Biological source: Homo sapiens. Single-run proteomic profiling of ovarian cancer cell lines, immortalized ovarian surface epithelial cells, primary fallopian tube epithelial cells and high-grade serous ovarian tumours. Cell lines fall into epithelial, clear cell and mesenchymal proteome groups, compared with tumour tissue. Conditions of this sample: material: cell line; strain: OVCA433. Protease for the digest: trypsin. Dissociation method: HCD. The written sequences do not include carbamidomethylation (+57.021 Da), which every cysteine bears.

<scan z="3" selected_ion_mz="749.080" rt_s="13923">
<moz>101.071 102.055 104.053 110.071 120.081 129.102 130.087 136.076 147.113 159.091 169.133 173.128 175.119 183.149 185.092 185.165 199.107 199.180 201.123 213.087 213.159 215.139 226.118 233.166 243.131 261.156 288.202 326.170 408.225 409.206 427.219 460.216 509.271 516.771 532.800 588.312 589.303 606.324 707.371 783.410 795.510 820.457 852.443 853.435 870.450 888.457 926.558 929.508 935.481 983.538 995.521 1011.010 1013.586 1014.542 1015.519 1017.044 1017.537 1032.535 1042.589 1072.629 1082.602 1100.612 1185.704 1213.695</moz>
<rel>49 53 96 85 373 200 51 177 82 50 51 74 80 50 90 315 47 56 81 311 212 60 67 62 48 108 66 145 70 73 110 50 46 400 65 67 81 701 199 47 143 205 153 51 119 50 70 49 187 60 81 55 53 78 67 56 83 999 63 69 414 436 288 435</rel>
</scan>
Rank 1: LVALRLEMSSLPDLTPTFNK (99%)
Theoretical neutral mass: 2244.2188 Da
Explained intensity: 80%
Cleavages seen: 14 of 19
Protein: Laminin subunit beta-3 (LAMB3, Q13751)
Position in protein: 767-786
Species: Homo sapiens
Measured neutral mass: 2244.218 Da
Residues the ladder does not order: L1-V2, A3-E7
Assigned peaks:
* 1032.535 = y9
* 606.324 = y5
* 1100.612 = b10
* 1213.695 = b11
* 1082.602 = b10-H2O
* 516.771 = y9^2+
* 120.081 = imm(F)
* 185.165 = a2
* 213.087 = internal PD
* 1185.704 = a11
* 213.159 = b2
* 820.457 = y7
* 129.102 = y1-H2O
* 707.371 = y6
* 935.481 = y8
* 326.170 = internal LPD
* 795.510 = b7
* 427.219 = internal PDLT
* 261.156 = y2
* 104.053 = imm(M)
* 185.092 = internal PD-CO
* 1017.537 = y18^2+ iso1
* 147.113 = y1
* 201.123 = internal SL
* 589.303 = y5-NH3
* 173.128 = internal SL-CO
* 408.225 = y3
* 926.558 = b8
* 1015.519 = y9-NH3
* 588.312 = y5-H2O
* 215.139 = internal LT
* 1017.044 = y18^2+
* 102.055 = imm(E)
* 1013.586 = b9
* 130.087 = y1-NH3
* 460.216 = internal PTFN
* 199.107 = internal TP
* 509.271 = y4